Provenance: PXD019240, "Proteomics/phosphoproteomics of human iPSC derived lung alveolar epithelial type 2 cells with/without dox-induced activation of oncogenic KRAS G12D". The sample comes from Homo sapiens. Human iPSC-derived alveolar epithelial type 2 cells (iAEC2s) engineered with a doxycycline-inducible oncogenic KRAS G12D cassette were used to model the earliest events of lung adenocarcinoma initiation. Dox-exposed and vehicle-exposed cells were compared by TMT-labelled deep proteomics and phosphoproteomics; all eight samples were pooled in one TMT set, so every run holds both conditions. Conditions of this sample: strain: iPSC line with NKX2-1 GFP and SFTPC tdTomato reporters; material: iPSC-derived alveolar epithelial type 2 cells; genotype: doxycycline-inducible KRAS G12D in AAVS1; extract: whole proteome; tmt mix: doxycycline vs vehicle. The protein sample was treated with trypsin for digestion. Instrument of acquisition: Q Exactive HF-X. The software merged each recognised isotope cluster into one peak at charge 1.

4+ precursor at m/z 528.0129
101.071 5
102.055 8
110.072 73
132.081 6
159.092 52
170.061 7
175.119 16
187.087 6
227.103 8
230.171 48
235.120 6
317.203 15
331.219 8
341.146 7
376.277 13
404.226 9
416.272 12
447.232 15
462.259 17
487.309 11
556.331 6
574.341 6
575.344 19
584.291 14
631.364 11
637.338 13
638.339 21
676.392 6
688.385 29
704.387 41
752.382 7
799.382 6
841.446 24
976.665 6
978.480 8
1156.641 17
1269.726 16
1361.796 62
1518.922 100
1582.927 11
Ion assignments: 175.12 y1 | 404.23 y3 | 638.34 y5 | 752.38 y6 | 978.48 y8 | 317.20 b1 | 416.27 b2 | 487.31 b3 | 574.34 b4 | 631.36 b5 | 688.39 b6 | 556.33 b4-H2O | 341.15 internal PEN | 101.07 Q immonium | 102.06 E immonium | 110.07 H immonium | 159.09 W immonium | 230.17 tag ion
Best candidate: [+229.1629]-SVASGGWQEPENPHTQR - 99%
Mods: a TMT 6/10/11-plex tag on the N-terminus
Molecular formula: C87[13C]4H138N27[15N]O30
Error: -0.6 ppm
Intensity explained: 45%
Backbone bonds with an ion: 11 of 16
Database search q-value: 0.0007
Protein: Dynactin subunit 4 (DCTN4, Q9UJW0)
Neutral mass: 2108.022 Da